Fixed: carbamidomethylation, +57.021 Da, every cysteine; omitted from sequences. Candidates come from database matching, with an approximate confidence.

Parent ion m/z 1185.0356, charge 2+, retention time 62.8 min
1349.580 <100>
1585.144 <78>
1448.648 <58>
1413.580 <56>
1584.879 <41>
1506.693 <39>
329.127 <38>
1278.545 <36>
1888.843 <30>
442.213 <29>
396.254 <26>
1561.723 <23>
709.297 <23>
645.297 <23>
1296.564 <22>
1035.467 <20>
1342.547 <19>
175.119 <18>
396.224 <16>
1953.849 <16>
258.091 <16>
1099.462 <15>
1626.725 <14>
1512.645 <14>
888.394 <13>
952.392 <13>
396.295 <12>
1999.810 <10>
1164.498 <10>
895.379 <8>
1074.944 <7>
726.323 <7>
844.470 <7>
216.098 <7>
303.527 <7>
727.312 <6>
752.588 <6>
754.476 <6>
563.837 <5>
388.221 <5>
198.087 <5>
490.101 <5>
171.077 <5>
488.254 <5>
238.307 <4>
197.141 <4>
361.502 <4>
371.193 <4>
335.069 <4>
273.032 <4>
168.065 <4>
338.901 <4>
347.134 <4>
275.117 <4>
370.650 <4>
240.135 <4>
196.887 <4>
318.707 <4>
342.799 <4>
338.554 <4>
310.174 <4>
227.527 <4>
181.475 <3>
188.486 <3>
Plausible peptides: {"LSNTPCALVANEFGWSGNM[Oxidation]ER": "90%"}
Chemical formula: C100H153N29O34S2
Theoretical neutral mass: 2368.0576 Da
Explained intensity: 46%
Backbone bonds with an ion: 9 of 20
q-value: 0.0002
Fragment annotation: y1 at 175.119; y6 at 709.297; y7 at 895.379; y8 at 952.392; y9 at 1099.462; y11 at 1342.547; y12 at 1413.580; y13 at 1512.645; y17 at 1953.849; y6-64 at 645.297; y8-64 at 888.394; y9-64 at 1035.467; y10-64 at 1164.498; y11-64 at 1278.545; y12-64 at 1349.580; y13-64 at 1448.648; b7-18 at 726.323; b7-17 at 727.312

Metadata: The sample is from Schistosoma mansoni. The sample: material: esophageal fragment; time: adult, 45 days after mouse infection. Protease: trypsin.